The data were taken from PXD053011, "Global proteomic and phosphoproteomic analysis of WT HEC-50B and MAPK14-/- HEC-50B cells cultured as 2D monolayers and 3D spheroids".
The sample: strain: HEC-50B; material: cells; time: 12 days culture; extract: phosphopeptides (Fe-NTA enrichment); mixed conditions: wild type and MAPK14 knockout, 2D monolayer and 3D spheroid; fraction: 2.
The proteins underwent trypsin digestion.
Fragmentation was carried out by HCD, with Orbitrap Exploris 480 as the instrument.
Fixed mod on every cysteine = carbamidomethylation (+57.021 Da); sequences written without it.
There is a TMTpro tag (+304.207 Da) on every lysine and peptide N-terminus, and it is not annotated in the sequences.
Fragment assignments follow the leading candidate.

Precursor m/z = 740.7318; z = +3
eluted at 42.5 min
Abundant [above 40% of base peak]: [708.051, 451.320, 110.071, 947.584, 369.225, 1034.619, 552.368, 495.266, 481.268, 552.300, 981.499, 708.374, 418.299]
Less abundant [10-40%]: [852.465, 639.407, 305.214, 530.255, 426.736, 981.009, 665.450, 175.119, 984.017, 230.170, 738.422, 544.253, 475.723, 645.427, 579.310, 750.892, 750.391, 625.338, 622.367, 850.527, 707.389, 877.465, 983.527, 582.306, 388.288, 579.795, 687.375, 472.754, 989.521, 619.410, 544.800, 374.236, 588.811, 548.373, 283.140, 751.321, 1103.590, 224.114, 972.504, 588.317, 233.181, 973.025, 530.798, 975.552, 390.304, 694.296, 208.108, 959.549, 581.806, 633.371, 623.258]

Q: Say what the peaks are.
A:
110.071 H immonium
283.140 internal PGQ
305.214 whole tag
426.736 b5-H3PO4++
451.320 y1
475.723 b5++
495.266 b6-H3PO4++
544.253 b6++
544.800 b7-H3PO4++
552.368 y2
588.317 b8-H3PO4++
625.338 b3-H3PO4
665.450 y3
738.422 b4-H3PO4
850.527 y5
852.465 b5-H3PO4
947.584 y6
989.521 b6-H3PO4
1034.619 y7

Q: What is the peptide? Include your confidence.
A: S(ph)NHLNHVSPGQLTK
Confidence in the match: secure
Could also be: none

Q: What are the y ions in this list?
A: y1, y2, y3, y5, y6 and y7.